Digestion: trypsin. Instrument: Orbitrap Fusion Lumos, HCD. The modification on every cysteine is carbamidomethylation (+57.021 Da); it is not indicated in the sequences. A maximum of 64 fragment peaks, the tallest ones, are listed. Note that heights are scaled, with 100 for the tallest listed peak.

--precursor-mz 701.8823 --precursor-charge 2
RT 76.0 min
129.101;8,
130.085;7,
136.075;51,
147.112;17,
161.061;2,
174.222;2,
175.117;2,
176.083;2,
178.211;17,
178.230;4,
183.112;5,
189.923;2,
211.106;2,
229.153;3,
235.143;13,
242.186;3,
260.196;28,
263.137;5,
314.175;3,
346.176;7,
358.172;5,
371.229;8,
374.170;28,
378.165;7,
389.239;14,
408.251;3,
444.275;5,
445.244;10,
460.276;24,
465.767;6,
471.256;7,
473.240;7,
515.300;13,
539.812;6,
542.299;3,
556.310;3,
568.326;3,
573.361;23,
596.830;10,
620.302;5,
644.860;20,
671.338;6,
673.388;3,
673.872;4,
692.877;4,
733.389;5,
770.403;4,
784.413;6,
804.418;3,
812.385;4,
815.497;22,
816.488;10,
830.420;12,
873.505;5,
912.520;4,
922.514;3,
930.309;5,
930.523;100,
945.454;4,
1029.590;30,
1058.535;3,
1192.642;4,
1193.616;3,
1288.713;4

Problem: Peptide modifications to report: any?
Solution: Yes, namely cyclisation to pyroglutamate on the N-terminus and a diglycine remnant of ubiquitin on K6.

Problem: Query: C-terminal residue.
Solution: Lysine (K).

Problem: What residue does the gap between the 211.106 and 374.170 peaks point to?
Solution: The gap amounts to 163.064; the matching residue is tyrosine (Y) at residue mass 163.063.

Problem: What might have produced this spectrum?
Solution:
1) [Gln->pyro-Glu]-QVYVDK[GG]LAELK - 0.99

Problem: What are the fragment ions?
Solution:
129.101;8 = y1-H2O,
130.085;7 = y1-NH3,
136.075;51 = Y immonium,
147.112;17 = y1,
161.061;2 = ?,
174.222;2 = ?,
175.117;2 = ?,
176.083;2 = ?,
178.211;17 = ?,
178.230;4 = ?,
183.112;5 = a2,
189.923;2 = ?,
211.106;2 = b2,
229.153;3 = ?,
235.143;13 = int. VY-CO,
242.186;3 = y2-H2O,
260.196;28 = y2,
263.137;5 = int. VY,
314.175;3 = ?,
346.176;7 = a3,
358.172;5 = int. DK[GG],
371.229;8 = y3-H2O,
374.170;28 = b3,
378.165;7 = int. YVD,
389.239;14 = y3,
408.251;3 = y6 2+,
444.275;5 = ?,
445.244;10 = a4,
460.276;24 = y4,
465.767;6 = y7 2+,
471.256;7 = int. DK[GG]L,
473.240;7 = b4,
515.300;13 = y8 2+,
539.812;6 = ?,
542.299;3 = ?,
556.310;3 = int. K[GG]LAE,
568.326;3 = ?,
573.361;23 = y5,
596.830;10 = y9 2+,
620.302;5 = int. YVDK[GG],
644.860;20 = ?,
671.338;6 = ?,
673.388;3 = ?,
673.872;4 = ?,
692.877;4 = p-H2O 2+,
733.389;5 = ?,
770.403;4 = ?,
784.413;6 = ?,
804.418;3 = ?,
812.385;4 = b6-H2O,
815.497;22 = y6,
816.488;10 = ?,
830.420;12 = ?,
873.505;5 = ?,
912.520;4 = y7-H2O,
922.514;3 = ?,
930.309;5 = ?,
930.523;100 = y7,
945.454;4 = ?,
1029.590;30 = y8,
1058.535;3 = ?,
1192.642;4 = y9,
1193.616;3 = ?,
1288.713;4 = ?

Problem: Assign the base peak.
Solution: The signal at m/z 930.523 is annotated y7: the last 7 residues (DKLAELK), charge 1+.

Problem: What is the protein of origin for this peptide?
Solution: Heat shock 70 kDa protein 4 (HSPA4, P34932), residues 669 to 679.